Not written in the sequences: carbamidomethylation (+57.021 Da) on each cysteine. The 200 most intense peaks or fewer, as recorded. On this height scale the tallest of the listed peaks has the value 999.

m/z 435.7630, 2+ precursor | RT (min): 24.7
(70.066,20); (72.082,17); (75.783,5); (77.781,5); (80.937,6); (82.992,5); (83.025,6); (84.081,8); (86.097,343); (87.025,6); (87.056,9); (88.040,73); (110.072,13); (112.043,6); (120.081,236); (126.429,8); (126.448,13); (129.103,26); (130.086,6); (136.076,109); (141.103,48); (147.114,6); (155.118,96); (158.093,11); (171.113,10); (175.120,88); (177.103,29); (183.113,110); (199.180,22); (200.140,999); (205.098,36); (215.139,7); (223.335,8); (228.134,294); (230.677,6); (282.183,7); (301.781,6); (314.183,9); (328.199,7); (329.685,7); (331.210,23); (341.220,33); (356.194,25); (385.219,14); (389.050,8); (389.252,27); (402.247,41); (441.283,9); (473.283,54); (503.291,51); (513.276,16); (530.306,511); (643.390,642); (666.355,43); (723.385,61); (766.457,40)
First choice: NIIGAAGVR - 99%
Molecular formula: C37H67N13O11; Bond coverage: 6 of 8; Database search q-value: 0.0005; Protein: Thiamine phosphate synthase/TenI domain-containing protein (SMACR_02265, A0A8S8ZJF8); Measured neutral mass: 869.511 Da
Peak assignments:
72.082 Imm-V
86.097 Imm-L/I
87.056 a1
158.093 y1-NH3
171.113 int(IG)
175.120 y1
200.140 a2
228.134 b2
314.183 y3-NH3
331.210 y3
341.220 b3
385.219 y4-NH3
402.247 y4
473.283 y5
513.276 y6-NH3
530.306 y6
643.390 y7

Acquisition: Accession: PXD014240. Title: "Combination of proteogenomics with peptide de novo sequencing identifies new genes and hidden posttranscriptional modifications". The origin of the sample is Sordaria macrospora. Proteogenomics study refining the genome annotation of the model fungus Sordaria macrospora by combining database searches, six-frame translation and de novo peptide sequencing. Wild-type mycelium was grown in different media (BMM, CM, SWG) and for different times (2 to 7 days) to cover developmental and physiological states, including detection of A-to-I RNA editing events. Sample details: strain: R19027 (wild type); genotype: wild type; genome: PRJNA391581; material: mycelium; time: 7 days; medium: BMM liquid medium; method: trypsin digestion, pH 8. Proteolysis: trypsin.